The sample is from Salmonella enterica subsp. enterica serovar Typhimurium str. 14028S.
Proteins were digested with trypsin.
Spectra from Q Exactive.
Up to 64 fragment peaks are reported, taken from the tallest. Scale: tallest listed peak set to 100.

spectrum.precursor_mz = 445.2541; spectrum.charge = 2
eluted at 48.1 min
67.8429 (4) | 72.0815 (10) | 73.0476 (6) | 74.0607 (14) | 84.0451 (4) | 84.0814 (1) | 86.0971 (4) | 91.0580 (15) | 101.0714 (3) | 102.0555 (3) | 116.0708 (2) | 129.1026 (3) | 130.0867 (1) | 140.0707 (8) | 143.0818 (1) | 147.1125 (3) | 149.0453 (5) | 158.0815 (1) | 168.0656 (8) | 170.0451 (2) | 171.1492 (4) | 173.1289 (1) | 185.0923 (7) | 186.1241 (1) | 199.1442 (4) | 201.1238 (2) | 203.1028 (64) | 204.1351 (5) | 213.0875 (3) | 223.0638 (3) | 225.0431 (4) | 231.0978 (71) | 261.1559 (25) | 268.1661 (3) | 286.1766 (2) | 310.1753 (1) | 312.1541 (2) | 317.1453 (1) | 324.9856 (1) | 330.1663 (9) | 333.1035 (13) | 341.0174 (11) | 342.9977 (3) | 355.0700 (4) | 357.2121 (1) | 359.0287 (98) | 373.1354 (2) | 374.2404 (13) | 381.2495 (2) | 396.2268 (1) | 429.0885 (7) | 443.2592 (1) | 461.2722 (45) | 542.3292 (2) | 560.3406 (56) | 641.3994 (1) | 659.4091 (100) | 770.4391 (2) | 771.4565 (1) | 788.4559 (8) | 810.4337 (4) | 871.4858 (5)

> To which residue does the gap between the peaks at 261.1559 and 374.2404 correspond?
The gap equals 113.0845 and corresponds to leucine or isoleucine (L/I), which has a residue mass of 113.0841.

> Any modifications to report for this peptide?
No.

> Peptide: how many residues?
A total of 9 residues.

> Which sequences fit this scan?
TEVVSIGGK
Estimated confidence: very strong

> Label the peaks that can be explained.
* 147.1125 = y1+ +K
* 204.1351 = y2+ +G
* 261.1559 = y3+ +G
* 374.2404 = y4+ +I
* 461.2722 = y5+ +S
* 560.3406 = y6+ +V
* 659.4091 = y7+ +V
* 788.4559 = y8+ +E
* 231.0978 = b2+ +TE
* 330.1663 = b3+ +V
* 129.1026 = y1-H2O+
* 130.0867 = y1-NH3+
* 186.1241 = y2-H2O+
* 357.2121 = y4-NH3+
* 443.2592 = y5-H2O+
* 542.3292 = y6-H2O+
* 641.3994 = y7-H2O+
* 770.4391 = y8-H2O+
* 213.0875 = b2-H2O+
* 312.1541 = b3-H2O+
* 74.0607 = a1+
* 203.1028 = a2+
* 171.1492 = internal VV-CO
* 173.1289 = internal SI-CO
* 199.1442 = internal VV
* 201.1238 = internal SI
* 268.1661 = internal VVS-H2O
* 286.1766 = internal VVS
* 72.0815 = V immonium
* 84.0451 = E-H2O immonium
* 84.0814 = K-NH3 immonium
* 86.0971 = L/I immonium
* 102.0555 = E immonium